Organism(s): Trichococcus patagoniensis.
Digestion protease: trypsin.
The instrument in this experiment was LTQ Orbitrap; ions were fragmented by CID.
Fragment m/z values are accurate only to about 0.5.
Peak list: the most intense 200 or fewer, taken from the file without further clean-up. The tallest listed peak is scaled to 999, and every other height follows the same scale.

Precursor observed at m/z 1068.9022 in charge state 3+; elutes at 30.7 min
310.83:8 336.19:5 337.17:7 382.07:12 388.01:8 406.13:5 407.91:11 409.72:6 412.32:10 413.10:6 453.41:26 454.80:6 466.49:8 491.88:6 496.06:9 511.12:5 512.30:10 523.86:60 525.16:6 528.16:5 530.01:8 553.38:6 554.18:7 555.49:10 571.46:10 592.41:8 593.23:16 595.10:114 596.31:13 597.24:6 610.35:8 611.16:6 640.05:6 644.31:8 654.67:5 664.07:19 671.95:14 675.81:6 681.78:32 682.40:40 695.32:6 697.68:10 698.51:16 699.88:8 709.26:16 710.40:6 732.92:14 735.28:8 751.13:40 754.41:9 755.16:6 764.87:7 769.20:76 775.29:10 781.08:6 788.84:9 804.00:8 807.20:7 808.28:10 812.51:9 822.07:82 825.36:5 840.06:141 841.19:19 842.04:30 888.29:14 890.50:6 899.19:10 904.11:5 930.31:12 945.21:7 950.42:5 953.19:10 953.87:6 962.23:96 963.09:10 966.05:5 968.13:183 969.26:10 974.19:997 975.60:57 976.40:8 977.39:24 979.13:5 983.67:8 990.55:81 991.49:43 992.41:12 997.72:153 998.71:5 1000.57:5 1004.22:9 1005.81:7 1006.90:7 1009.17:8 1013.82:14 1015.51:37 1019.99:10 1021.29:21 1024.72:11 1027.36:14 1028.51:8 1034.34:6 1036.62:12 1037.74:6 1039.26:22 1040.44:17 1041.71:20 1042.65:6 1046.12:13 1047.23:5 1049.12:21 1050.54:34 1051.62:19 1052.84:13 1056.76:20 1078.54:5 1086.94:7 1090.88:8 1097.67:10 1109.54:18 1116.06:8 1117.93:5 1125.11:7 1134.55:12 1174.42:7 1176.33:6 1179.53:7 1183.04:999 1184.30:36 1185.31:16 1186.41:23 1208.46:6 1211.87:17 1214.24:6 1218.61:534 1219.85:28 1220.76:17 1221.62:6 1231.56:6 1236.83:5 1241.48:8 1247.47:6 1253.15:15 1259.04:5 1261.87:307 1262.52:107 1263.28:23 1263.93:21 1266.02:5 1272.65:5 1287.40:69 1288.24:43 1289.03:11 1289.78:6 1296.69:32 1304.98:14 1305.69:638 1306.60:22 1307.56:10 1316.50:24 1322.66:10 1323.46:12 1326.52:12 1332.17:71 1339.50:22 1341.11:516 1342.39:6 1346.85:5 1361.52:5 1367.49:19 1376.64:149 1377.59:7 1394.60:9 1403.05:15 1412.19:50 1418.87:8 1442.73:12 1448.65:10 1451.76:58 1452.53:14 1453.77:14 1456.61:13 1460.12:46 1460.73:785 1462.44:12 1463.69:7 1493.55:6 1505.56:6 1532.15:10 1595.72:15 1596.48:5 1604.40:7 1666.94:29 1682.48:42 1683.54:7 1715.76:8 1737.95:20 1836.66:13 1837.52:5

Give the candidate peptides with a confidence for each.
AAAAPAAASSAPTSSGVVAAAANPNKQVLAMPSVR
How sure: near certain, 99%
Alternatives: none

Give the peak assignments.
mz,ion
523.86,b7
595.10,b8
751.13,b10-H2O
769.20,b10
822.07,b11-H2O
840.06,b11
841.19,b11 13C
968.13,y19++ or y31-H2O+++
974.19,y31+++
997.72,y32+++
1183.04,y24++
1184.30,a15
1218.61,y25++
1261.87,y26++
1263.93,b29-H2O++
1296.69,y27-H2O++
1305.69,y27++
1332.17,y28-H2O++
1339.50,y12
1341.11,y28++
1376.64,y29++
1412.19,y30++
1451.76,y31-H2O++
1460.73,y31++
1737.95,y17